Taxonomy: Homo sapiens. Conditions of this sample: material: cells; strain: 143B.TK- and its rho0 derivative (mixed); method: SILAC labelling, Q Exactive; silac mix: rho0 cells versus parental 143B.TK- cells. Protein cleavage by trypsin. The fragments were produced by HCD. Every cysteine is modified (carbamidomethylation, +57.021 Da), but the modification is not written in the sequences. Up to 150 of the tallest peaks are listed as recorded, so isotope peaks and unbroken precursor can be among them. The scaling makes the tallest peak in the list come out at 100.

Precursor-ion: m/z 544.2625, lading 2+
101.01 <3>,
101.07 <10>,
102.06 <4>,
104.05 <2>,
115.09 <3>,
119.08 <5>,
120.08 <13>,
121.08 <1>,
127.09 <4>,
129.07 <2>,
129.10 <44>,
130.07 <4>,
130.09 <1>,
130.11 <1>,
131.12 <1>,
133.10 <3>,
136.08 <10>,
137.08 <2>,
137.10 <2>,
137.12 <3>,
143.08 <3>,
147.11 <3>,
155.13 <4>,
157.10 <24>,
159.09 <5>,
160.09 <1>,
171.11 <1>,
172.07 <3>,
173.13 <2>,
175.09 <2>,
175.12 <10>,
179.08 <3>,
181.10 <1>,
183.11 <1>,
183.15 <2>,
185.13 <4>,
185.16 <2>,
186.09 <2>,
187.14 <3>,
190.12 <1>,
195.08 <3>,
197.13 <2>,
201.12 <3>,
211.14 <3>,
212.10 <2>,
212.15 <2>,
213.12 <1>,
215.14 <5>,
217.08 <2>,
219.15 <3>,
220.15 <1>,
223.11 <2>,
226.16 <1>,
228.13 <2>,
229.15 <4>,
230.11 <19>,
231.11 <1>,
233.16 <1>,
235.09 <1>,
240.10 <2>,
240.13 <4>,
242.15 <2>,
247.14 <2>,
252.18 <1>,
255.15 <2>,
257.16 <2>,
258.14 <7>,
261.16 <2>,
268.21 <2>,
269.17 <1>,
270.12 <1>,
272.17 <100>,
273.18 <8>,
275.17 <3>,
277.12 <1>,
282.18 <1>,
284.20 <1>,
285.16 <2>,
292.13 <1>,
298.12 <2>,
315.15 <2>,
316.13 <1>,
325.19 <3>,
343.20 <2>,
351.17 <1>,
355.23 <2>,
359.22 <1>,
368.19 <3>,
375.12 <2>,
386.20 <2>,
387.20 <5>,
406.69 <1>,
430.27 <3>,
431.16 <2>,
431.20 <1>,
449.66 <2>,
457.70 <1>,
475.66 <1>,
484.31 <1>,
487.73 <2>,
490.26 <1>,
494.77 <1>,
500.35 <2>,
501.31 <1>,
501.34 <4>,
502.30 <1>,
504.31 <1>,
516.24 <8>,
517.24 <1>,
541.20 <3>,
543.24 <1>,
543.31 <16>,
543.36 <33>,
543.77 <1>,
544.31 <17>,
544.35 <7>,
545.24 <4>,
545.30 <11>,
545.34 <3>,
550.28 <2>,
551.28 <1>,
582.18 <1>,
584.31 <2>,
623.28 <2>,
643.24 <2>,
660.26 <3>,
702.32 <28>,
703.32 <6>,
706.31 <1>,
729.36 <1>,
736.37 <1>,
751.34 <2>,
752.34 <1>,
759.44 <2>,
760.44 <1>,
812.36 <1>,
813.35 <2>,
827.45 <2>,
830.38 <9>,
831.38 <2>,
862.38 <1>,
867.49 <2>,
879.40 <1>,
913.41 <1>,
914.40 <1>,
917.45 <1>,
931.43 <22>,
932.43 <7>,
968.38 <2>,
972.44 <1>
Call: RTQWEDPR [0.90]
PTMs: none | Chemical formula: C46H70N16O15 | Precursor mass error: -9.4 ppm | Explained intensity: 36% | From protein: E3 ubiquitin-protein ligase NEDD4 (NEDD4, P46934) | Position in protein: 917-924 | Organism: Homo sapiens | Precursor neutral mass: 1086.510 Da
Labelled peaks:
- imm(Q), 101.07
- imm(E), 102.06
- imm(W), 159.09
- imm(W) M+1, 160.09
- y1, 175.12
- y2-17, 255.15
- y2, 272.17
- y2 M+1, 273.18
- y3, 387.20
- y6-18(2+), 406.69
- int. WED, 431.16
- y7-17(2+), 457.70
- y4, 516.24
- y4 M+1, 517.24
- y5, 702.32
- y5 M+1, 703.32
- y6-18, 812.36
- y6-17, 813.35
- y6, 830.38
- y6 M+1, 831.38
- b7, 913.41
- y7-17, 914.40
- y7, 931.43
- y7 M+1, 932.43